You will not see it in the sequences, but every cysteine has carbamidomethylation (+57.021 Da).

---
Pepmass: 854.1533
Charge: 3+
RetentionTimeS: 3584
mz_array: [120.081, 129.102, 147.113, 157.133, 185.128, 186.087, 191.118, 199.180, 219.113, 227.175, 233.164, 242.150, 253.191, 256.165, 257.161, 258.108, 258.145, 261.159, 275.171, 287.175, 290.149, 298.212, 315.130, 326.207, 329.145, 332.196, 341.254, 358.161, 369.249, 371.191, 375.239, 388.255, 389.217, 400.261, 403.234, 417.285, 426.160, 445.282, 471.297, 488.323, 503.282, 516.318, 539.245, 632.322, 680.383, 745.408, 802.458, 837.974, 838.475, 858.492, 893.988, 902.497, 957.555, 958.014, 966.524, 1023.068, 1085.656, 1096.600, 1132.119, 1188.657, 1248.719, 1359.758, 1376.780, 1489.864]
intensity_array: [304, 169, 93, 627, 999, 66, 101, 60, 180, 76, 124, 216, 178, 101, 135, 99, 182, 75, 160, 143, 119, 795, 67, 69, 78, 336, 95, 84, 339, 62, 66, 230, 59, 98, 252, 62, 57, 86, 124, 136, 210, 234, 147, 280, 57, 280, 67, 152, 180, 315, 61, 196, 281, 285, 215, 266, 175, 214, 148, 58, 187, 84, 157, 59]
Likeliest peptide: ALLAFLQEANIQYKVLIEDLQK (0.99)
PTMs: none
Elemental formula: C119H194N28O34
Error: +2.7 ppm
Intensity explained: 85%
Backbone bonds with an ion: 18 of 21
Protein: Carboxypeptidase A6 (CPA6, Q8N4T0)
Position in protein: 93-114
Taxon: Homo sapiens
Precursor neutral mass: 2559.438 Da
Peaks accounted for:
immonium F: 120.081
y1-18: 129.102
y1: 147.113
a2: 157.133
b2: 185.128
int. AN: 186.087
int. AF-28: 191.118
int. LL-28: 199.180
int. AF: 219.113
int. LL: 227.175
int. FL-28: 233.164
int. LQ: 242.150
y2-18: 257.161
int. QE: 258.108
y2-17: 258.145
int. FL: 261.159
y2: 275.171
b3: 298.212
int. EAN: 315.130
int. QEA: 329.145
int. LAF: 332.196
a4: 341.254
int. IED: 358.161
b4: 369.249
int. LQE: 371.191
y3: 388.255
int. FLQ: 389.217
int. LLAF: 445.282
a5: 488.323
y4: 503.282
b5: 516.318
y5: 632.322
y11-17^2: 680.383
y6: 745.408
y14^2: 837.974
y14^2 isotope: 838.475
y7: 858.492
y15-17^2: 893.988
y15^2: 902.497
y16-17^2: 958.014
y16^2: 966.524
y17^2: 1023.068
y9: 1085.656
y18^2: 1096.600
y19^2: 1132.119
y20^2: 1188.657
y10: 1248.719
y11-17: 1359.758
y11: 1376.780
y12: 1489.864

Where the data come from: The biological source of the sample is Homo sapiens. Digestion enzyme: trypsin. Ions fragmented via HCD.